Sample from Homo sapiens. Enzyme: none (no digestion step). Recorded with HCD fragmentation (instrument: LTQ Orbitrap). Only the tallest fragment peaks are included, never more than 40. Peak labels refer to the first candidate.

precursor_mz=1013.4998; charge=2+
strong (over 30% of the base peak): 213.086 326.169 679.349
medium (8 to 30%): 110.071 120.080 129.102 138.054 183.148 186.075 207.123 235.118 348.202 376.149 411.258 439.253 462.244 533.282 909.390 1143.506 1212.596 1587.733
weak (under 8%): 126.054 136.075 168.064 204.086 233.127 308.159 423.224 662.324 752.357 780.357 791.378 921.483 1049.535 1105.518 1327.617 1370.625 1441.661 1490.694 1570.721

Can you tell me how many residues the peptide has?
18 residues in total.

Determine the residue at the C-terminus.
Glutamine, i.e. Q.

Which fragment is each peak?
y6 at 679.349; y8 +LE at 921.483; y10 +GA at 1049.535; y11 +Y at 1212.596; y12 +D at 1327.617; y13 +Y at 1490.694; y14 +P at 1587.733; b3 +LPD at 326.169; b4 +L at 439.253; b10 at 1105.518; b14^2+ at 791.378; y6-17 at 662.324; y14-17 at 1570.721; b3-18 at 308.159; a2 at 183.148; a4 at 411.258; int PH-28 at 207.123; int PD at 213.086; int PH at 235.118; int PHI at 348.202; int PYD at 376.149; int PDLP at 423.224; int PHIN at 462.244; int PHINA at 533.282; imm. H at 110.071; imm. Y at 136.075

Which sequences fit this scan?
LPDLPYDYGALEPHINAQ [very high]

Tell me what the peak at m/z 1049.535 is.
The peak at m/z 1049.535 is y10: the last 10 residues (GALEPHINAQ), charge 1+.

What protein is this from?
Superoxide dismutase [Mn], mitochondrial (SOD2, P04179), residues 28 to 45.